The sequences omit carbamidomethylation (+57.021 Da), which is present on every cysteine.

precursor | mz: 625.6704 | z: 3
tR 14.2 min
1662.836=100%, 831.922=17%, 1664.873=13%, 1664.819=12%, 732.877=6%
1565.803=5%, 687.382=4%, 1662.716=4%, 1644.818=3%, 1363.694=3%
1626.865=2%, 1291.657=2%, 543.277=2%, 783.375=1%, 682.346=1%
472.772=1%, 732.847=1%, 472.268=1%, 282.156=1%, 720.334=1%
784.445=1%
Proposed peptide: IVPTTAFSDQKPGTSGLR (0.90)
Mods: none
Elemental formula: C82H135N23O27
Calculated monoisotopic mass: 1873.9898 Da
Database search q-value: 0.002
Measured neutral mass: 1873.989 Da
Marked peaks:
| m/z | ion |
|---|---|
| 472.27 | y9^2 |
| 472.77 | y9^2 isotope |
| 682.35 | y13^2 |
| 687.38 | y7 |
| 732.88 | y14^2 |
| 831.92 | y16^2 |
| 1363.69 | y13 |
| 1565.80 | y15 |
| 1644.82 | y16-H2O |
| 1662.84 | y16 |

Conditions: Proteolytic enzyme: trypsin. Note that the data were acquired on autoflex with CID fragmentation.